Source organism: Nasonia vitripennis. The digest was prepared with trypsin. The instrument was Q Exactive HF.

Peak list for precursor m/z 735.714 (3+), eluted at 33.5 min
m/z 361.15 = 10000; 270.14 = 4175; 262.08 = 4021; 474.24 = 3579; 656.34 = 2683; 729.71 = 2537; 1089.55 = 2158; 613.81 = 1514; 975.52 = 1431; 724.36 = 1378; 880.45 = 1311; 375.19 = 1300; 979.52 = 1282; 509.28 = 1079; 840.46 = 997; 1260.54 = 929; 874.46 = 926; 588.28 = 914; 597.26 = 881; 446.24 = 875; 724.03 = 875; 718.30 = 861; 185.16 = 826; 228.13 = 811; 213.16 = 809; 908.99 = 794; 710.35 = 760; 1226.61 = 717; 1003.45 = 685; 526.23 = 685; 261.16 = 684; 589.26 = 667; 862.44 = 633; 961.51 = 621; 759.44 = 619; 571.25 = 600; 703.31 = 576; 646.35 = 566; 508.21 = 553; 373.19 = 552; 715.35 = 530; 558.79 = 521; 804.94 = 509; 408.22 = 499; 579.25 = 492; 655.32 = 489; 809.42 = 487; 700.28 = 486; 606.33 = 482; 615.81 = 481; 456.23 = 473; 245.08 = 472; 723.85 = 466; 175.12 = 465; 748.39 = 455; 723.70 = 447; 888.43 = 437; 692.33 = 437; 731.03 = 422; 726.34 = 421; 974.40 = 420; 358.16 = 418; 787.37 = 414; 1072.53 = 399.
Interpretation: ESATHAIVAVHNTDINGQTVK
Conf.: 99%
Elemental formula: C93H153N29O33
Share of listed intensity explained: 34%
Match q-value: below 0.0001
Precursor neutral mass: 2204.120 Da
Identified fragments:
- b5-H2O, 508.21
- b5, 526.23
- b11^2, 558.79
- b6-H2O, 579.25
- b6, 597.26
- y11^2, 613.81
- b12^2, 615.81
- y6, 646.35
- b7-H2O, 692.33
- b7, 710.35
- b14-NH3^2, 715.35
- b14^2, 723.85
- parent-H2O^3, 729.71
- y14^2, 748.39
- y7, 759.44
- y15^2, 804.94
- b8, 809.42
- y16^2, 840.46
- b9-H2O, 862.44
- y8, 874.46
- b9, 880.45
- y17^2, 908.99
- b10-H2O, 961.51
- y9, 975.52
- b10, 979.52
- y10-NH3, 1072.53
- y10, 1089.55
- y11, 1226.61